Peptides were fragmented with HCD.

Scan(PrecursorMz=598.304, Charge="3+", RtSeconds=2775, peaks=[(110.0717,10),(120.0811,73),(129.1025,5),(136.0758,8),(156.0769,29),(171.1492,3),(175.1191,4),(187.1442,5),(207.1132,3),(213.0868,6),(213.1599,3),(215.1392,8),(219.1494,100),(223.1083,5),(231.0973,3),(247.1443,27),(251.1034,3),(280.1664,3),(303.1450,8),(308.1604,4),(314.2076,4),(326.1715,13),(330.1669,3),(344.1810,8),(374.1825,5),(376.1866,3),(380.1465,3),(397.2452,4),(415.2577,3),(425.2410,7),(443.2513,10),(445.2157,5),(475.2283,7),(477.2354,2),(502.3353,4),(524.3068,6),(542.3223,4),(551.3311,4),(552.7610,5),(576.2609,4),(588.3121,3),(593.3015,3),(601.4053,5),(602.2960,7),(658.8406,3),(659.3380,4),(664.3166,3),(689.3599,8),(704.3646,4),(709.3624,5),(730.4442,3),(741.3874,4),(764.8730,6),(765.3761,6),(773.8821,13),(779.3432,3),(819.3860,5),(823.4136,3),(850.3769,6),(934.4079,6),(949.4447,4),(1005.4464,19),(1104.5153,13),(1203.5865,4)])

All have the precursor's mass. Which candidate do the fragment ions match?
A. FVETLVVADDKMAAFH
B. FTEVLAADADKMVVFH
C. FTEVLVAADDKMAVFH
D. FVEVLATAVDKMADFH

Answer: A, FVETLVVADDKMAAFH. The number of matched b and y ions is 19 for A, 7 for B, 9 for C and 7 for D.

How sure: secure, 99%
What each peak is:
- Imm-H, 110.07
- Imm-F, 120.08
- y1, 156.08
- int. TL-CO, 187.14
- int. ET-H2O, 213.09
- int. LV, 213.16
- int. TL, 215.14
- a2, 219.15
- int. ET, 231.10
- b2, 247.14
- y2, 303.15
- int. TLV, 314.21
- int. ETL-H2O, 326.17
- int. VET, 330.17
- int. ETL, 344.18
- y3, 374.18
- b3, 376.19
- int. VETL, 443.25
- y4, 445.22
- b4, 477.24
- y10 2+, 552.76
- y5, 576.26
- y11 2+, 602.30
- y12 2+, 658.84
- y12 2+ 13C, 659.34
- y13 2+, 709.36
- y14-H2O 2+, 764.87
- y14-NH3 2+, 765.38
- y14 2+, 773.88
- y7, 819.39
- y15 2+, 823.41
- y8, 934.41
- y9, 1005.45
- y10, 1104.52
- y11, 1203.59